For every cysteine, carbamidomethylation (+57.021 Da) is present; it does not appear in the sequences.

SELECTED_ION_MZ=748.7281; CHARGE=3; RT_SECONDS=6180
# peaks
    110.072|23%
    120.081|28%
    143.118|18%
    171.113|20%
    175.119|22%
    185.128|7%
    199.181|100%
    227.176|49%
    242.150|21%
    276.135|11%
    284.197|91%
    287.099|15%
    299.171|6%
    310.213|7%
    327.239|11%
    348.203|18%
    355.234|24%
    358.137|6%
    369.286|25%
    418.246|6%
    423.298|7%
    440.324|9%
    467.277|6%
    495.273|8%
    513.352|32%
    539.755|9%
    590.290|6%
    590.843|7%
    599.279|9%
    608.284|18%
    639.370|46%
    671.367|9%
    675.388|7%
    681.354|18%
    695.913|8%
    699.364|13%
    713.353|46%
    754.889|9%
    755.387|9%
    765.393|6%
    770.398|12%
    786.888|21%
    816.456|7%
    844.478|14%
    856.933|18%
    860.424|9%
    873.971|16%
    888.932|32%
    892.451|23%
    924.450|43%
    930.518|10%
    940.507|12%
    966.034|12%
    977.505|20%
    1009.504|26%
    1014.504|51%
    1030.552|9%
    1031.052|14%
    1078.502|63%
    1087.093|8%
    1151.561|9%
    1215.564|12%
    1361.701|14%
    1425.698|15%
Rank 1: LLGLAGFFPLHPMM[+15.9949]ITNAER
Est. probability: 60%
Not ruled out: LLGLAGFFPLHPM[+15.9949]MITNAER (35%)
These differ only in where the modification sits.
Source protein: Small ribosomal subunit protein bS16m (MRPS16, Q9Y3D3)
Precursor neutral mass: 2243.162 Da
Ion assignments for the first candidate:
| m/z | ion |
|---|---|
| 175.119 | y(1) |
| 590.290 | y(5) |
| 1078.502 | y(9) |
| 539.755 | y(9)++ |
| 1215.564 | y(10) |
| 608.284 | y(10)++ |
| 1425.698 | y(12) |
| 713.353 | y(12)++ |
| 786.888 | y(13)++ |
| 860.424 | y(14)++ |
| 888.932 | y(15)++ |
| 924.450 | y(16)++ |
| 1009.504 | y(18)++ |
| 227.176 | b(2) |
| 284.197 | b(3) |
| 1014.504 | y(9)-CH4SO |
| 1151.561 | y(10)-CH4SO |
| 599.279 | y(10)-H2O++ |
| 1361.701 | y(12)-CH4SO |
| 681.354 | y(12)-CH4SO++ |
| 754.889 | y(13)-CH4SO++ |
| 856.933 | y(15)-CH4SO++ |
| 892.451 | y(16)-CH4SO++ |
| 977.505 | y(18)-CH4SO++ |
| 199.181 | a(2) |
| 143.118 | internal LG-CO |
| 171.113 | internal LG |
| 185.128 | internal LA |
| 242.150 | internal GLA |
| 276.135 | internal AGF |
| 299.171 | internal GLAG |
| 348.203 | internal PLH |
| 355.234 | internal LGLA |
| 495.273 | internal FPLH |
| 110.072 | imm. H |
| 120.081 | imm. F |
| 755.387 | y(13)-CH4SO++ M+1 |

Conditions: The sample was sourced from Homo sapiens. Recorded for this sample: material: bladder tissue; method: LC-MS/MS, Q Exactive HF. The digest was prepared with trypsin. Method used for fragmentation: HCD.